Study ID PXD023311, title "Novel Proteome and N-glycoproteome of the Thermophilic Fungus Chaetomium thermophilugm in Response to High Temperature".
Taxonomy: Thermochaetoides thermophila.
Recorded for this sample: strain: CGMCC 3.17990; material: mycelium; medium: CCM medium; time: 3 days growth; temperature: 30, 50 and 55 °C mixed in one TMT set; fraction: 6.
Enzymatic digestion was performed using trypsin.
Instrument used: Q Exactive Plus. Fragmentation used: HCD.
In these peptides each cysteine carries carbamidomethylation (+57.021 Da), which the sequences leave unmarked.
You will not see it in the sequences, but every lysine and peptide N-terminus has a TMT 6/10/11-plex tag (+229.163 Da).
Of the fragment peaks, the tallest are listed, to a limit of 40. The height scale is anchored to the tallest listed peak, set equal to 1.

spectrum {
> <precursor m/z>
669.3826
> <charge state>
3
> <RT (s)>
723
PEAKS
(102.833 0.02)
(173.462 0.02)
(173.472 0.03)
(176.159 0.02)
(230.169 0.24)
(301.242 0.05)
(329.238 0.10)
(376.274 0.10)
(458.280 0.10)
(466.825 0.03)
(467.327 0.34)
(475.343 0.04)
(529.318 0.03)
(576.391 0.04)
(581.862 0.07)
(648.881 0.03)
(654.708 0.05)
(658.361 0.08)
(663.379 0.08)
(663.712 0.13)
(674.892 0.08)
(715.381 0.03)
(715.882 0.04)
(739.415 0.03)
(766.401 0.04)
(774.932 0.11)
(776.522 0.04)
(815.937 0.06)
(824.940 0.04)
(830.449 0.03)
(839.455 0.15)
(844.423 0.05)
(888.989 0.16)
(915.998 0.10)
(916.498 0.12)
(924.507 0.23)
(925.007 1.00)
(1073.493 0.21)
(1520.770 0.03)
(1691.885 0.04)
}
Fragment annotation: 230.17 is cleaved tag, 301.24 is a(1), 329.24 is b(1), 376.27 is y(1), 458.28 is b(2), 467.33 is y(4)++, 475.34 is y(2), 529.32 is b(3), 576.39 is y(3), 581.86 is y(6)++, 658.36 is b(4), 663.38 is precursor-H2O+++, 663.71 is precursor-NH3+++, 674.89 is y(8)++, 715.38 is b(5), 715.88 is b(9)++, 739.42 is y(9)++, 766.40 is b(10)++, 774.93 is y(10)++, 815.94 is b(11)++, 830.45 is y(11)-H2O++, 839.46 is y(11)++, 844.42 is b(6), 1073.49 is b(8)
Interpretation: VEAEGENDKTVK
Conf.: confident, 99%
Close rivals: n/a
Molecular formula: C78[13C]12H151N18[15N]3O29
Monoisotopic mass: 2005.1300 Da
Precursor error: -2.0 ppm
Explained intensity: 53%
Cleavages seen: 10 of 11
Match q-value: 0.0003
Taxon: Chaetomium thermophilum
Observed mass: 2005.126 Da
Order taken from the database: N7-D8